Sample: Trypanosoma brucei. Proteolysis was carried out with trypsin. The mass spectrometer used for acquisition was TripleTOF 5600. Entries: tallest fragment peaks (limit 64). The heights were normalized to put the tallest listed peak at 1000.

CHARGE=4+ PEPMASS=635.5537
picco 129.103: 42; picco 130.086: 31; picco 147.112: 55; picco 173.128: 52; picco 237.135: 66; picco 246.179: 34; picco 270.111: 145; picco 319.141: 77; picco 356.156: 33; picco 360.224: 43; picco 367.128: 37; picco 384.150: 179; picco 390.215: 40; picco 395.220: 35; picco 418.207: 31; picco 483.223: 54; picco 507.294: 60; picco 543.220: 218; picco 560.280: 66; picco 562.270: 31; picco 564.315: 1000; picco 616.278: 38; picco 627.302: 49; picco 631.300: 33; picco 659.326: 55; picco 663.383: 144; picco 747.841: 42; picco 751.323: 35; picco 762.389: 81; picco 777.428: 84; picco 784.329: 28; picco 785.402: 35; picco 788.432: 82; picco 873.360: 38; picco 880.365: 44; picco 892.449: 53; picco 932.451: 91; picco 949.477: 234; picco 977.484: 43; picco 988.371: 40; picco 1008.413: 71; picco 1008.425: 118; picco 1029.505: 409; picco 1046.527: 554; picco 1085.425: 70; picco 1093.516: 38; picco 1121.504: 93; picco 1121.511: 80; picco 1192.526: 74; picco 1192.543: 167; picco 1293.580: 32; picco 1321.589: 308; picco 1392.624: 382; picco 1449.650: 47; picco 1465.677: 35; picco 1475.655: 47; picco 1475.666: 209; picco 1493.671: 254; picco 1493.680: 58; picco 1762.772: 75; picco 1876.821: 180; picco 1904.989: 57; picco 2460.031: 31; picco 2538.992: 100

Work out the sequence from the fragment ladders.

The precursor m/z of 635.5537 at charge 4+ translates to a neutral mass of 2538.186 Da.

y fragments, read from the C-terminus, starting with one water and one proton (19.018):
y1 147.112: +128.094 = K
y2 246.179: +99.067 = V
y3 360.224: +114.045 = N
y4 507.294: +147.070 = F
y5 564.315: +57.021 = G
y6 663.383: +99.068 = V
y7 777.428: +114.045 = N
y8 892.449: +115.021 = D
y9 949.477: +57.028 = G
y10 1046.527: +97.050 = P
Difference between MH+ and the last y ion: 1492.67 = a gap of unknown composition

b ions, from the N-terminus, starting at a proton (1.007):
b? 751.323: +750.316 = a gap of unknown composition
b? 880.365: +129.042 = E
b? 1008.425: +128.060 = Q
b? 1121.504: +113.079 = L/I
b? 1192.543: +71.039 = A
b? 1321.589: +129.046 = E
b? 1392.624: +71.035 = A
b? 1493.671: +101.047 = T
b? 1762.772: +269.101 = a gap of unknown composition
b? 1876.821: +114.049 = N

Result: [gap 750.316]EQLAEATPGDNVGFNVK, incomplete where a mass is shown. I and L are not distinguished.

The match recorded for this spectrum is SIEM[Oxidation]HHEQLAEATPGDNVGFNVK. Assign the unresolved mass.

750.316: SIEM[Oxidation]HH, 750.312 by calculation
Peptide mass: 2538.181 Da (calculated).

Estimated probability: 95%
Annotated peaks:
* 147.11 = y_1 +K
* 246.18 = y_2 +V
* 360.22 = y_3 +N
* 507.29 = y_4 +F
* 564.32 = y_5 +G
* 663.38 = y_6 +V
* 777.43 = y_7 +N
* 892.45 = y_8 +D
* 949.48 = y_9 +G
* 1046.53 = y_10 +P
* 751.32 = b_6
* 880.37 = b_7 +E
* 1008.43 = b_8 +Q
* 1121.50 = b_9 +L
* 1192.54 = b_10 +A
* 1321.59 = b_11 +E
* 1392.62 = b_12 +A
* 1493.67 = b_13 +T
* 1762.77 = b_16 +PGD
* 1876.82 = b_17 +N
* 129.10 = y_1-H2O
* 130.09 = y_1-NH3
* 932.45 = y_9-NH3
* 1029.51 = y_10-NH3
* 1475.66 = b_13-H2O
* 173.13 = a_2
* 1093.52 = a_9
* 1465.68 = a_13
* 631.30 = precursor-NH3(4+)
* 270.11 = internal PGD
* 319.14 = internal GFN
* 384.15 = internal PGDN
* 418.21 = internal NVGF
* 483.22 = internal PGDNV